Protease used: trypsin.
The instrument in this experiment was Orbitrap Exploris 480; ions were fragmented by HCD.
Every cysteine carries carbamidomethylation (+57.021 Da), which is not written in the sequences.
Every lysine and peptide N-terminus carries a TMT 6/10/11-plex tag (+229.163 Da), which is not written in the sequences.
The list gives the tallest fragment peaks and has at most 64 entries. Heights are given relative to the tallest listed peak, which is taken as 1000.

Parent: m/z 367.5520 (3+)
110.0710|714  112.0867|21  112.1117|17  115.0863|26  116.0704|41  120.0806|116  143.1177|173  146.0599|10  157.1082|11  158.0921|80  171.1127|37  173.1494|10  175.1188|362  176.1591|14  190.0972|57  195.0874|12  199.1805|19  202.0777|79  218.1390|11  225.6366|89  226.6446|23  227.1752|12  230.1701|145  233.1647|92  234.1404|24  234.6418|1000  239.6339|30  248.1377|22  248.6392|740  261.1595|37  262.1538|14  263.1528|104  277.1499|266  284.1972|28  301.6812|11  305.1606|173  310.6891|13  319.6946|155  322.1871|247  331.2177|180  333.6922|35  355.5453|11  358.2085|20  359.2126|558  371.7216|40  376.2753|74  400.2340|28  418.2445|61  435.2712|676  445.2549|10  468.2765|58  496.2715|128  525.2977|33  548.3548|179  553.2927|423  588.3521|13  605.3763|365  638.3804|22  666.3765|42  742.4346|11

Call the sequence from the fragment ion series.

The precursor's neutral mass is 1099.634 Da, given m/z 367.5520 and charge 3+.

y ladder, starting at 19.018 for water plus a proton, read from the C-terminus:
y1 175.1188: +156.1010 = R
y2 322.1871: +147.0683 = F
y3 435.2712: +113.0841 = L/I
y4 548.3548: +113.0836 = L/I
y5 605.3763: +57.0215 = G
y6 742.4346: +137.0583 = H
Step from the last y ion to MH+: 358.21 = E with the terminal +229.16

With a proton (1.007) as the starting point, the b ladder from the N-terminus reads:
b1 359.2126: +358.2053 = E with the terminal +229.16
b2 496.2715: +137.0589 = H
b3 553.2927: +57.0212 = G
b4 666.3765: +113.0838 = L/I
From the final b ion to the full peptide (MH+, water subtracted): 416.25 = residues left unassigned

The matched sequence, EHGILFR, has a theoretical mass of 1099.634 Da. The ladders do not distinguish L from I.

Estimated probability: 99%
Annotation: H immonium 110.0710, R-NH3 immonium 112.0867, F immonium 120.0806, internal GI-CO 143.1177, y1-H2O 157.1082, y1-NH3 158.0921, internal GI 171.1127, y1 175.1188, internal HG 195.0874, internal IL-CO 199.1805, y3^2+ 218.1390, internal IL 227.1752, intact tag 230.1701, internal LF-CO 233.1647, b2-H2O^2+ 239.6339, b2^2+ 248.6392, internal LF 261.1595, b3^2+ 277.1499, internal GIL 284.1972, y2-NH3 305.1606, y2 322.1871, a1 331.2177, b4^2+ 333.6922, b1 359.2126, y6^2+ 371.7216, y3-NH3 418.2445, y3 435.2712, a2 468.2765, b2 496.2715, a3 525.2977, y4 548.3548, b3 553.2927, y5-NH3 588.3521, y5 605.3763, a4 638.3804, b4 666.3765, y6 742.4346